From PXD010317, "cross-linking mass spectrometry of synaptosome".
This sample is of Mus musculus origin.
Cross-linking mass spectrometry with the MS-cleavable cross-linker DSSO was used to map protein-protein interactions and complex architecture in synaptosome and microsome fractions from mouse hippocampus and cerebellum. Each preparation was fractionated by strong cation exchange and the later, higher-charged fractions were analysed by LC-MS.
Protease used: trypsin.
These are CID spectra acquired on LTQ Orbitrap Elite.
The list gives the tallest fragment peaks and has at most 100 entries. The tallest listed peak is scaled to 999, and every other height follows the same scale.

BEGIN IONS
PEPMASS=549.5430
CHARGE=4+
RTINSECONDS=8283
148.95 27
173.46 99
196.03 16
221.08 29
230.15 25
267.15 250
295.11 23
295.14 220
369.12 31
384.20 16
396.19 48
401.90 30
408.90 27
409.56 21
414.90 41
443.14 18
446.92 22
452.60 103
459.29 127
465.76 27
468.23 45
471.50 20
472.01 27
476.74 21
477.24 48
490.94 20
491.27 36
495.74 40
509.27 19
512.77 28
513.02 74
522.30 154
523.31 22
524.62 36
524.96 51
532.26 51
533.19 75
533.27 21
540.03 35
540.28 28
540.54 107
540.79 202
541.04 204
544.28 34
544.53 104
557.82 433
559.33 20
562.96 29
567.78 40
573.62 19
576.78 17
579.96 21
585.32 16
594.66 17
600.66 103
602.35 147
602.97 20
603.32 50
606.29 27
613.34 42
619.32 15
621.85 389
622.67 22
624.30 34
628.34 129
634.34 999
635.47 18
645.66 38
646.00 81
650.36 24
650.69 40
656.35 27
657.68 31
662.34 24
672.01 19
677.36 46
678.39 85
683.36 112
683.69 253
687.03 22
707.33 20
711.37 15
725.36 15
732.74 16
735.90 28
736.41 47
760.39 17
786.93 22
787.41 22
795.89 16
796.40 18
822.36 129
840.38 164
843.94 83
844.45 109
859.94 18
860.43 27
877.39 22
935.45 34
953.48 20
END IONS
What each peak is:
459.29,y(4)
230.15,y(4)^2
465.76,y(7)^2 +RWE
522.30,y(8)^2 +L
557.82,y(9)^2 +A
621.85,y(10)^2 +Q
414.90,y(10)^3
678.39,y(11)^2 +L
452.60,y(11)^3
735.90,y(12)^2 +D
490.94,y(12)^3
524.62,y(13)^3 +T
843.94,y(14)^2 +D
562.96,y(14)^3
600.66,y(15)^3 +L
634.34,y(16)^3 +T
683.36,y(17)^3 +F
512.77,y(17)^4
295.14,b(2) +FF
396.19,b(3) +T
509.27,b(4) +L
624.30,b(5) +D
725.36,b(6) +T
840.38,b(7) +D
711.37,b(12)^2
613.34,y(10)-NH3^2
491.27,b(4)-H2O
606.29,b(5)-H2O
707.33,b(6)-H2O
822.36,b(7)-H2O
935.45,b(8)-H2O
795.89,b(13)-NH3^2
859.94,b(14)-H2O^2
267.15,a(2)
477.24,internal-FTLD
524.96,y(13)^3 isotope
683.69,y(17)^3 isotope
736.41,y(12)^2 isotope
844.45,y(14)^2 isotope
860.43,b(14)-H2O^2 isotope
Possible identities:
#1 FFTLDTDLQALRWEPSKK (prob. 99%)
Monoisotopic mass: 2194.1423 Da
Precursor mass error: +0.3 ppm
Explained intensity: 64%
Cleavages seen: 13 of 17
Measured neutral mass: 2194.143 Da